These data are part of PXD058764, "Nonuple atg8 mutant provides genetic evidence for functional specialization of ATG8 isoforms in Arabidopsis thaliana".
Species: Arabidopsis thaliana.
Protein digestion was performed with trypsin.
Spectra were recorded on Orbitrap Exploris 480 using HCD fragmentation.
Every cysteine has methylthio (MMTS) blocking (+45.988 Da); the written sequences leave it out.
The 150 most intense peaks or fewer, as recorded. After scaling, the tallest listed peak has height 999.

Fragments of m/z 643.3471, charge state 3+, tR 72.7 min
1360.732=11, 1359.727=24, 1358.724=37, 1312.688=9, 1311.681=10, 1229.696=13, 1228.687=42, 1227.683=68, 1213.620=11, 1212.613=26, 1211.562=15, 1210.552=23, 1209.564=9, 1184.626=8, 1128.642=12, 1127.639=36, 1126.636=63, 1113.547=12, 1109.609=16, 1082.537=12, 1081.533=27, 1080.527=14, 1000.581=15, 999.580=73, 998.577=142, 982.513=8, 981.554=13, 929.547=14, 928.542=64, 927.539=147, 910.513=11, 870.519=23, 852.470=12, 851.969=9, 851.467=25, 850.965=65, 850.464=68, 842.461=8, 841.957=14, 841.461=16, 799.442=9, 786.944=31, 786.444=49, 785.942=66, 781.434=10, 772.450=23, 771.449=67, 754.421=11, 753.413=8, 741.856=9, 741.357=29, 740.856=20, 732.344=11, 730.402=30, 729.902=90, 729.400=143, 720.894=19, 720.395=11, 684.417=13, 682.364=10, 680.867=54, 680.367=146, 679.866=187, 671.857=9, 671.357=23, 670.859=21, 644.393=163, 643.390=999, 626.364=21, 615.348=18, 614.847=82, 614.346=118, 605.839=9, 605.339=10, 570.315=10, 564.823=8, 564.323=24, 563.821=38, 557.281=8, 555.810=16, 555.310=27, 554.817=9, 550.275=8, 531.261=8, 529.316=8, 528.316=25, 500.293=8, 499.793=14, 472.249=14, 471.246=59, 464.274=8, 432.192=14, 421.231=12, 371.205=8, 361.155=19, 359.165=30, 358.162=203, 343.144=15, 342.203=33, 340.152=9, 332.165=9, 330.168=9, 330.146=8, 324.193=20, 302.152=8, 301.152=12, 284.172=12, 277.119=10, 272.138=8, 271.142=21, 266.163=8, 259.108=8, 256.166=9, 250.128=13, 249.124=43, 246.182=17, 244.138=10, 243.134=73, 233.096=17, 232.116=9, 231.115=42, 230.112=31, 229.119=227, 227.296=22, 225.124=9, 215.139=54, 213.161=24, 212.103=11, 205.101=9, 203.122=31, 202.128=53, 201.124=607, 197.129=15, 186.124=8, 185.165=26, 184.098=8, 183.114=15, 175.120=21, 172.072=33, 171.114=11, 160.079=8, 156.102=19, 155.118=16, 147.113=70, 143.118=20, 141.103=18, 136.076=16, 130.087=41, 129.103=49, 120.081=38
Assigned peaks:
- 201.124: a2
- 229.119: b2
- 358.162: b3
- 679.866: y13^2
- 927.539: y9
- 680.367: y13^2 M+1
- 729.400: y14^2
- 998.577: y10
- 614.346: y12^2
- 729.902: y14^2 M+1
- 614.847: y12^2 M+1
- 243.134: int. IE
- 999.580: y10 M+1
- 147.113: y1
- 850.464: y16^2
- 1227.683: y12
- 771.449: y7
- 785.942: y15^2
- 850.965: y16^2 M+1
- 928.542: y9 M+1
- 1126.636: y11
- 471.246: b4
- 680.867: y13^2 M+2
- 215.139: int. IE-CO
- 202.128: a2 M+1
- 129.103: y1-H2O
- 786.444: y15^2 M+1
- 1228.687: y12 M+1
- 231.115: int. VM
- 130.087: y1-NH3
- 563.821: y11^2
- 1358.724: y13
- 1127.639: y11 M+1
- 342.203: int. ELV
- 230.112: int. TQ
- 203.122: int. VM-CO
- 786.944: y15^2 M+2
- 730.402: y14^2 M+2
- 359.165: b3 M+1
- 555.310: y11-NH3^2
- 185.165: int. LV-CO
- 851.467: y16^2 M+2
- 528.316: y5
- 564.323: y11^2 M+1
- 1359.727: y13 M+1
- 213.161: int. LV
- 870.519: y8
- 772.450: y7 M+1
- 671.357: y13-NH3^2
- 670.859: y13-H2O^2
- 324.193: int. ELV-H2O
- 143.118: int. AV-CO
- 361.155: int. MTQ
- 720.894: y14-NH3^2
- 615.348: y12^2 M+2
- 246.182: y2
- 233.096: int. MT
- 555.810: y11-NH3^2 M+1
- 841.461: y16-H2O^2
- 1109.609: y11-NH3
- 343.144: int. MTQ-H2O
- 1000.581: y10 M+2
- 499.793: y10^2
- 929.547: y9 M+2
- 841.957: y16-H2O^2 M+1
- 432.192: int. MTQA
- 472.249: b4 M+1
- 981.554: y10-NH3
- 1229.696: y12 M+2
- 684.417: y6
- 1128.642: y11 M+2
- 301.152: int. TQA
- 171.114: int. AV
- 754.421: y7-NH3
- 910.513: y9-NH3
- 212.103: int. PN
- 720.395: y14-H2O^2
- 1360.732: y13 M+2
- 605.339: y12-H2O^2
- 570.315: b5
- 244.138: int. IE M+1
- 205.101: int. MT-CO
- 232.116: int. VM M+1
- 225.124: int. IE-H2O
- 671.857: y13-NH3^2 M+1
- 330.168: a3
- 554.817: y11-H2O^2
- 851.969: y16^2 M+3
- 340.152: b3-H2O
- 605.839: y12-H2O^2 M+1
- 332.165: int. VMT
- 464.274: y9^2
- 842.461: y16-H2O^2 M+2
- 529.316: y5 M+1
- 564.823: y11^2 M+2
- 500.293: y10^2 M+1
Proposed sequence: DIELVMTQAGVSRPNAVK [very high, 99%]
Modified residues: none
Molecular formula: C82H142N24O27S
Theoretical neutral mass: 1927.0197 Da
Precursor mass error: -0.1 ppm
Share of listed intensity explained: 69%
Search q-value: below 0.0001
Residues whose order the peaks leave open: D1-I2, P14-A16